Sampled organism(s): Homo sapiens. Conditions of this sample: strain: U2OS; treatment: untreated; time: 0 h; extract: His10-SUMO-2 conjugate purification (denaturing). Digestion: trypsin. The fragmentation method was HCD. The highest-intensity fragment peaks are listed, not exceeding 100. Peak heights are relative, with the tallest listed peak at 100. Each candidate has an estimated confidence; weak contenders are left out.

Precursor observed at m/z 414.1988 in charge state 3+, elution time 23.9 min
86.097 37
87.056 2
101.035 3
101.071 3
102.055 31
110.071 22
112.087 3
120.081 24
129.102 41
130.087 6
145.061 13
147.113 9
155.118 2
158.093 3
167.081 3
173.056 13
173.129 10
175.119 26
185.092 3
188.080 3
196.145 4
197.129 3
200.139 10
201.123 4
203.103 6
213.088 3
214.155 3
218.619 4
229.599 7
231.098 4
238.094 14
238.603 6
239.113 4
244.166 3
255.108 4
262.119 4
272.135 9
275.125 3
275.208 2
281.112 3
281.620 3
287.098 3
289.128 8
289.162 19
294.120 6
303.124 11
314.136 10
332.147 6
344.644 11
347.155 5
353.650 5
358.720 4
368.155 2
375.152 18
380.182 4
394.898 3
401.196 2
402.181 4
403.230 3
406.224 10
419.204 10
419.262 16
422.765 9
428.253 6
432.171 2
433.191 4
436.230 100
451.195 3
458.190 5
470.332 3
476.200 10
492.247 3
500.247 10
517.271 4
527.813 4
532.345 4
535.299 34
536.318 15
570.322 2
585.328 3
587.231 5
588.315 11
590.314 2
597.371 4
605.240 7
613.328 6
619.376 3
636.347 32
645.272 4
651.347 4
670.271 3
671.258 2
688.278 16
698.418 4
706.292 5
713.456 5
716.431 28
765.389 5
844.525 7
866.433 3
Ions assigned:
y1 175.119
y2 289.162
y3 436.230
y3^2+ 218.619
y4 535.299
y5 636.347
y6 765.389
y7 866.433
b1 101.035
b2 238.094
b3 375.152
b3^2+ 188.080
b4 476.200
b4^2+ 238.603
b5 605.240
b5^2+ 303.124
b6 706.292
b6^2+ 353.650
y1-NH3 158.093
y2-NH3 272.135
y3-NH3 419.204
b4-H2O 458.190
b4-H2O^2+ 229.599
b5-H2O 587.231
b5-H2O^2+ 294.120
b6-H2O 688.278
b6-H2O^2+ 344.644
a3 347.155
int TV-CO 173.129
int TV 201.123
int TE-CO 203.103
int TE-H2O 213.088
int TE 231.098
int HT 239.113
int FN 262.119
int HH 275.125
int TET-H2O 314.136
int TET 332.147
int HTE 368.155
imm(N) 87.056
imm(E) 102.055
imm(H) 110.071
imm(R-NH3) 112.087
imm(F) 120.081
Assignment: [Carbamyl]-GHHTETVFNR - confident, 99%
Formula: C52H77N19O17 | Matched intensity: 58% | Protein: Chromodomain-helicase-DNA-binding protein 8 (CHD8, Q9HCK8) | Location: 2395-2404 | Organism: Homo sapiens | Precursor neutral mass: 1239.575 Da | Residues whose order the peaks leave open: none